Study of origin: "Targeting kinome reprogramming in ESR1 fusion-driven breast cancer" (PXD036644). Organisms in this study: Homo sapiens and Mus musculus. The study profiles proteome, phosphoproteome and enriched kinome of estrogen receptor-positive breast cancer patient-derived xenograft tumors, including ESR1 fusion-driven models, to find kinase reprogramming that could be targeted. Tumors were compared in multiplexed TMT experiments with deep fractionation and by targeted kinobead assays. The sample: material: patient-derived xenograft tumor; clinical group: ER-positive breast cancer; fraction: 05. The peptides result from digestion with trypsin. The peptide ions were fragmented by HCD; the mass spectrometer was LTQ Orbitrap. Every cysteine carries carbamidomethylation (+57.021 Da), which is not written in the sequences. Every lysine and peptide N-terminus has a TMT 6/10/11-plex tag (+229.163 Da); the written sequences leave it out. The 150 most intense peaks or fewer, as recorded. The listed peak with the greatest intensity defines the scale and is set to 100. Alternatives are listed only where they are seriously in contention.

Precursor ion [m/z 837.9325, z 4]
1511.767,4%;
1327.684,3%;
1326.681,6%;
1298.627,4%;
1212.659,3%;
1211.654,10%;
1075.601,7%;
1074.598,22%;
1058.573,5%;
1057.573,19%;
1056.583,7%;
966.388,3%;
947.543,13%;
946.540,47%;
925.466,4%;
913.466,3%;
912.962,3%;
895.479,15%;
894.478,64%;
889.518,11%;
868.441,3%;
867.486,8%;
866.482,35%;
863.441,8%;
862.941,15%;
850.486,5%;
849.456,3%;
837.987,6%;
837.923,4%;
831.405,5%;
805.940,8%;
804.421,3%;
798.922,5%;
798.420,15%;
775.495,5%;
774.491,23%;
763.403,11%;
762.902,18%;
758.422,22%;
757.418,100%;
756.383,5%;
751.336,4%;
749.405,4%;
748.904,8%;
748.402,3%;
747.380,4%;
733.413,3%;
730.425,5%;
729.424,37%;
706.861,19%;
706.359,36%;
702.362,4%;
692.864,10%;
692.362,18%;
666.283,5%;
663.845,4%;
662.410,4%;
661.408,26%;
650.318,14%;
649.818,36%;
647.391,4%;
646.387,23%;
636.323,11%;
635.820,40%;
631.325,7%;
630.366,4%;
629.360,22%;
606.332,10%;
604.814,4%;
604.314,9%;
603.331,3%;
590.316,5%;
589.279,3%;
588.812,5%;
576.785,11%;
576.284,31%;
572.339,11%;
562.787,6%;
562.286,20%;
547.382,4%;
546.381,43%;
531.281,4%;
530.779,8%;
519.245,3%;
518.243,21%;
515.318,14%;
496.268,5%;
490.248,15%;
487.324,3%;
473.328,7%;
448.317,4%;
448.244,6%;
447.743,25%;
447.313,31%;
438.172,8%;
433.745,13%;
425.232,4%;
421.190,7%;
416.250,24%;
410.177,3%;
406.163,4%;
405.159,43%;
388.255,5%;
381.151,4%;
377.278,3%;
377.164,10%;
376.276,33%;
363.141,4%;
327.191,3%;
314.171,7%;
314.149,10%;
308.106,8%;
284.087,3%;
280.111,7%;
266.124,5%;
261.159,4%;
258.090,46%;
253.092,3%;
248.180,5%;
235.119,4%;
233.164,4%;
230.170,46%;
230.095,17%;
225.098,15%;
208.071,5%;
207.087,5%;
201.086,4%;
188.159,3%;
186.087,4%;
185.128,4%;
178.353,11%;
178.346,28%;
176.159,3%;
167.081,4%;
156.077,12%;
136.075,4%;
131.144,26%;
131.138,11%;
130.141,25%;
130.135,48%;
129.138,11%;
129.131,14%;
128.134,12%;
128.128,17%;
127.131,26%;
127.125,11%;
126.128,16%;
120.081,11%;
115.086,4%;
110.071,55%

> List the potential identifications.
WVGGQHPCFIIAEIGQN(deam)HQGDLDVAK
How sure: confident

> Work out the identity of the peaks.
376.276 is y1, 447.313 is y2, 546.381 is y3, 661.408 is y4, 774.491 is y5, 889.518 is y6, 946.540 is y7, 1074.598 is y8, 1211.654 is y9, 606.332 is y9++, 1326.681 is y10, 663.845 is y10++, 1511.767 is y12, 756.383 is y12++, 912.962 is y15++, 416.250 is b1, 515.318 is b2, 572.339 is b3, 629.360 is b4, 757.418 is b5, 894.478 is b6, 447.743 is b6++, 496.268 is b7++, 576.284 is b8++, 1298.627 is b9, 649.818 is b9++, 706.359 is b10++, 762.902 is b11++, 798.420 is b12++, 862.941 is b13++, 1056.583 is y8-H2O, 1057.573 is y8-NH3, 747.380 is y12-H2O++, 804.421 is y13-NH3++, 868.441 is y14-H2O++, 388.255 is a1, 487.324 is a2, 729.424 is a5, 866.482 is a6, 185.128 is IA internal, 186.087 is GQ internal, 201.086 is AE internal, 225.098 is N(deam)H-CO internal, 230.095 is PC-CO internal, 233.164 is FI-CO internal, 235.119 is HP internal, 253.092 is N(deam)H internal, 258.090 is PC internal, 261.159 is FI internal, 266.124 is QH internal, 280.111 is CF-CO internal, 308.106 is CF internal, 314.171 is IAE internal, 381.151 is QN(deam)H internal, 405.159 is PCF internal, 421.190 is CFI internal, 438.172 is GQN(deam)H internal, 518.243 is PCFI internal, 631.325 is PCFII internal, 702.362 is PCFIIA internal, 110.071 is Imm-H, 120.081 is Imm-F, 230.170 is whole tag, 126.128 is reporter, 127.125 is reporter, 127.131 is reporter, 128.128 is reporter, 128.134 is reporter, 129.131 is reporter, 129.138 is reporter, 130.135 is reporter, 130.141 is reporter, 131.138 is reporter, 131.144 is reporter, 377.278 is y1 13C, 406.163 is PCF internal 13C, 448.244 is b6++ 13C, 448.317 is y2 13C, 519.245 is PCFI internal 13C, 547.382 is y3 13C, 576.785 is b8++ 13C, 630.366 is b4 13C, 650.318 is b9++ 13C, 662.410 is y4 13C, 706.861 is b10++ 13C, 730.425 is a5 13C, 758.422 is b5 13C, 763.403 is b11++ 13C, 775.495 is y5 13C, 798.922 is b12++ 13C, 863.441 is b13++ 13C, 867.486 is a6 13C, 895.479 is b6 13C, 913.466 is y15++ 13C, 947.543 is y7 13C, 1058.573 is y8-NH3 13C, 1075.601 is y8 13C, 1212.659 is y9 13C, 1327.684 is y10 13C

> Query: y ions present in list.
y1, y2, y3, y4, y5, y6, y7, y8, y9, y10, y12 and y15.